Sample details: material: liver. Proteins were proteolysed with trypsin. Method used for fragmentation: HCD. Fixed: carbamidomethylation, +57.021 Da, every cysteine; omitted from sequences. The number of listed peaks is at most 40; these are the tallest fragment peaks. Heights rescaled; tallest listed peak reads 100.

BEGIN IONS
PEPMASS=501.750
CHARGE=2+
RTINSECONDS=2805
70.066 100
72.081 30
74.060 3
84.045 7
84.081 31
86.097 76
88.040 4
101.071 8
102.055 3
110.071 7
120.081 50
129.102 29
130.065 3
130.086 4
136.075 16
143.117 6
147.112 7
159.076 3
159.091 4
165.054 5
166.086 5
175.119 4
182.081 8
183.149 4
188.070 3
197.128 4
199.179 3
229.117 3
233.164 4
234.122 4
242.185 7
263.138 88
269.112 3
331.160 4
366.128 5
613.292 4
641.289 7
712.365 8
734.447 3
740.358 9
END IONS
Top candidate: KSDYFVPF
Est. probability: 0.95
Modifications: none; Calculated mass: 1001.4858 Da; Intensity explained: 64%; Peptide ends: one end was not made by the enzyme; Order taken from the database: K1-D3, Y4-F5
Fragment assignments: {"70.066": "immonium P", "263.138": "y2", "120.081": "immonium F", "84.081": "immonium K-NH3", "72.081": "immonium V", "136.075": "immonium Y", "740.358": "b6", "712.365": "a6", "641.289": "b5", "366.128": "int(SDY)", "166.086": "y1", "331.160": "b3", "88.040": "immonium D", "613.292": "a5", "197.128": "int(VP)"}